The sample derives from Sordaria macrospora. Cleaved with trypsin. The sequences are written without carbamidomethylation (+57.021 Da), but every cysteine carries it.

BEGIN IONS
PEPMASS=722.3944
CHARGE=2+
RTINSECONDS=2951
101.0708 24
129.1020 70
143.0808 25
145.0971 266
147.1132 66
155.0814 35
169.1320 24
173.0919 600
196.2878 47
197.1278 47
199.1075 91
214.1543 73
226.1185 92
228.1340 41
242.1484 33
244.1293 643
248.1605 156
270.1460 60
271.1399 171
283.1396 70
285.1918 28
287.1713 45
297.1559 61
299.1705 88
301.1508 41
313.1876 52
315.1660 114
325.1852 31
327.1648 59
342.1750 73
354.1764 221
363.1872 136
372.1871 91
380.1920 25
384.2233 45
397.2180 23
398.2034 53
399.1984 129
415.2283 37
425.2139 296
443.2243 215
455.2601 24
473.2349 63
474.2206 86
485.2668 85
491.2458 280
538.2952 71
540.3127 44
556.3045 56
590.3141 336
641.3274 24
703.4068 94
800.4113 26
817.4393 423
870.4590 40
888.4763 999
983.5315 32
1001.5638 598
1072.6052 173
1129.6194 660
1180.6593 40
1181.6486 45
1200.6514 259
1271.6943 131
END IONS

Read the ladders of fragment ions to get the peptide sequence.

The precursor sits at m/z 722.3944 with charge 2+, so the neutral mass is 1442.774 Da.

The y ions, taken from the C-terminus, build up from water plus a proton (19.018):
y1 147.1132: +128.0954 = K
y2 248.1605: +101.0473 = T
y3 363.1872: +115.0267 = D
y4 491.2458: +128.0586 = Q
y5 590.3141: +99.0683 = V
y7 817.4393: +227.1252 = a gap that may be A + R, or L/I + N, or Q + V (this step gives no order)
y8 888.4763: +71.0370 = A
y9 1001.5638: +113.0875 = L/I
y10 1072.6052: +71.0414 = A
y11 1129.6194: +57.0142 = G
y12 1200.6514: +71.0320 = A
y13 1271.6943: +71.0429 = A
Final y -> MH+: 172.09 = a gap that may be A + T (this step gives no order)

b ions read from the N-terminal end; the starting point is a proton (1.007):
b2 173.0919: +172.0846 = a gap that may be A + T (this step gives no order)
b3 244.1293: +71.0374 = A
b4 315.1660: +71.0367 = A
b5 372.1871: +57.0211 = G
b6 443.2243: +71.0372 = A
b7 556.3045: +113.0802 = L/I

So far the sequence reads <gap 172.0846>AAGALA<gap 227.1252>VQDTK, with masses in place of the unread parts. Any L could be I.

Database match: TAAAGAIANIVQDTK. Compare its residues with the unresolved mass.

172.0846 Da is TA, whose residues add up to 172.085.
227.1252 Da is NI, whose residues add up to 227.127.
Peptide mass: 1442.773 Da (calculated).

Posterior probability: 99%
Peak assignments:
m/z 101.07: imm. Q
m/z 129.10: y1-H2O
m/z 143.08: internal-AA
m/z 145.10: a2
m/z 147.11: y1
m/z 155.08: b2-H2O
m/z 173.09: b2
m/z 226.12: b3-H2O
m/z 228.13: internal-NI
m/z 242.15: internal-GAI
m/z 244.13: b3
m/z 248.16: y2
m/z 271.14: internal-AAAG
m/z 287.17: a4
m/z 297.16: b4-H2O
m/z 299.17: internal-IAN
m/z 313.19: internal-AGAI
m/z 315.17: b4
m/z 354.18: b5-H2O
m/z 363.19: y3
m/z 372.19: b5
m/z 415.23: a6
m/z 425.21: b6-H2O
m/z 443.22: b6
m/z 455.26: internal-NIVQ
m/z 473.23: y4-H2O
m/z 474.22: y4-NH3
m/z 491.25: y4
m/z 538.30: b7-H2O
m/z 556.30: b7
m/z 590.31: y5
m/z 800.41: y7-NH3
m/z 817.44: y7
m/z 870.46: y8-H2O
m/z 888.48: y8
m/z 1001.56: y9
m/z 1072.61: y10
m/z 1129.62: y11
m/z 1200.65: y12
m/z 1271.69: y13